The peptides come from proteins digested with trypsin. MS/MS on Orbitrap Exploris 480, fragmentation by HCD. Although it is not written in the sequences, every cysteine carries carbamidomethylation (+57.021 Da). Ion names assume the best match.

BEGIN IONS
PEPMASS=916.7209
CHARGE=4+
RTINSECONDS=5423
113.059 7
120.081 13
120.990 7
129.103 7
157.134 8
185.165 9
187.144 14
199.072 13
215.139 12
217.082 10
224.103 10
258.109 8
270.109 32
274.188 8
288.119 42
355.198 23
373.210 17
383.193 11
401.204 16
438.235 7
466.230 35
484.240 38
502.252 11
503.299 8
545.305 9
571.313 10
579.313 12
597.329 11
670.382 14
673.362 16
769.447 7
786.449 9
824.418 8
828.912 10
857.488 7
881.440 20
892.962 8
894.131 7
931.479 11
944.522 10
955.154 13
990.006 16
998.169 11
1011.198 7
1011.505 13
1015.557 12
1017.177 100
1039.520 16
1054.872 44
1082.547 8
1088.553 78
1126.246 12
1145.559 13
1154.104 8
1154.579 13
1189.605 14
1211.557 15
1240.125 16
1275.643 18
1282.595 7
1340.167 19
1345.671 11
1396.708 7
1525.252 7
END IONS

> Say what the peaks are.
y2 +VR at 274.19, y5 +AAE at 545.31, y6 +Q at 673.36, y7 +I at 786.45, y8 +A at 857.49, y9 +S at 944.52, y10 +A at 1015.56, y13 +QSD at 1345.67, y16^2+ +PVD at 828.91, y17^2+ +K at 892.96, y19^2+ +GH at 990.01, y20^2+ +V at 1039.52, y22^2+ +QT at 1154.10, y23^2+ +A at 1189.61, y24^2+ +T at 1240.13, y25^2+ +A at 1275.64, y26^2+ +E at 1340.17, y27^2+ +L at 1396.71, y27^3+ at 931.48, y28^3+ +A at 955.15, y29^3+ +E at 998.17, y30^2+ +G at 1525.25, y30^3+ at 1017.18, y31^3+ +I at 1054.87, y32^3+ +T at 1088.55, y33^3+ +I at 1126.25, b2 +ES at 217.08, b3 +A at 288.12, b4 +I at 401.20, b5 +T at 502.25, y22-NH3^2+ at 1145.56, b2-H2O at 199.07, b3-H2O at 270.11, b4-H2O at 383.19, b5-H2O at 484.24, b6-H2O at 597.33, a4 at 373.21, int. IT-CO at 187.14, int. IT at 215.14, int. GEA at 258.11

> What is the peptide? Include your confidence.
#1 ESAITIGEALEATAQTVGHKPVDQSDASAIQAAEVR (secure, 99%)